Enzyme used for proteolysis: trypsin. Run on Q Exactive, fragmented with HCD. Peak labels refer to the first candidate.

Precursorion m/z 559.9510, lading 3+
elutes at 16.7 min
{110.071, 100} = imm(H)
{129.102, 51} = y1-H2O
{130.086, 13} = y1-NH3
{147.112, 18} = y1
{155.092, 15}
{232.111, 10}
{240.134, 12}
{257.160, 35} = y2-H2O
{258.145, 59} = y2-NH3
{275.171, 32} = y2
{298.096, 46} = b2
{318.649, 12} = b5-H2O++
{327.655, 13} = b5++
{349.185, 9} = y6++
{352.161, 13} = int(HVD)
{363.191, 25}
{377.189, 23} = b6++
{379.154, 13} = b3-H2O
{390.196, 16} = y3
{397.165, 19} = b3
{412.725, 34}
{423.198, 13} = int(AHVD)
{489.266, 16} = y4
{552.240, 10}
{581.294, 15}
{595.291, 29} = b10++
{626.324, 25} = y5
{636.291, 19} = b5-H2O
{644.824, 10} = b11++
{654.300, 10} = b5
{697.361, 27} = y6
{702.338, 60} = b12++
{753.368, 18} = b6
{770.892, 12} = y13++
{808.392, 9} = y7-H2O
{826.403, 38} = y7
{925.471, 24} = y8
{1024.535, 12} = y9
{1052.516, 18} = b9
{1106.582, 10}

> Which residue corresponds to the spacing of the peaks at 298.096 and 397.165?
Gap: 99.069 | Match: valine (V) | Residue mass: 99.068

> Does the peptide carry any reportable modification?
Yes. Modification entry: carbamidomethylation on C2.

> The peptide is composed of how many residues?
It contains 14 residues.

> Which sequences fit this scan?
1. HC(cam)VKEVVEAHVDQK: 99%

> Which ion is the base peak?
The peak at m/z 110.071 is imm(H): the immonium ion of histidine.

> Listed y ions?
y1, y2, y3, y4, y5, y6, y7, y8, y9 and y13.

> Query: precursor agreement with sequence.
Against the calculated m/z of 559.9508, the error is +0.4 ppm.

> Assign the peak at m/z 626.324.
What appears at m/z 626.324 is y5, namely the last 5 residues (HVDQK), charge 1+.